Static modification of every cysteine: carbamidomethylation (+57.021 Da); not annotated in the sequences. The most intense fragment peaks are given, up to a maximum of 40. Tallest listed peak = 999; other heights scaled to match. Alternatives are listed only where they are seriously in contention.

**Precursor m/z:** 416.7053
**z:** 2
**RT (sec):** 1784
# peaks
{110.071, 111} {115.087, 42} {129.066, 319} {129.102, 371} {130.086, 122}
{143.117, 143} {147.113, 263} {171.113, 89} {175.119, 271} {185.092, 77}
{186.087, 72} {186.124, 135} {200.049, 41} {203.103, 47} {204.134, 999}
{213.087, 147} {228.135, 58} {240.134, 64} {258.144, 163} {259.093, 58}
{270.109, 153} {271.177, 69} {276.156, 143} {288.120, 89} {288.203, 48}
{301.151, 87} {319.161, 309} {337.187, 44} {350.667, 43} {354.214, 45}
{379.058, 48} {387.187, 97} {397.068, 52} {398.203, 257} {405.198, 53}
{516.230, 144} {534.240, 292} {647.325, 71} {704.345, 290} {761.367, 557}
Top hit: AGGLEEEK
Certainty: near certain
Modified residues: none
Mass error: -1.6 ppm
Share of listed intensity explained: 47%
Backbone bonds with an ion: 7 of 7
Precursor neutral mass: 831.396 Da
What each peak is: y(1) (147.113), y(2) (276.156), y(3) (405.198), y(4) (534.240), y(5) (647.325), y(6) (704.345), y(7) (761.367), b(2) (129.066), b(3) (186.087), y(1)-18 (129.102), y(1)-17 (130.086), y(2)-18 (258.144), y(3)-18 (387.187), y(4)-18 (516.230), int. GGL (228.135)

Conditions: Conditions of this sample: organism: Brassica napus; material: rapeseed protein isolate; extract: alkaline extraction, acid precipitation, soluble at pH 7.2, ultrafiltration 3 kDa. Protein cleavage by trypsin. MS/MS on Orbitrap Exploris 480, fragmentation by HCD.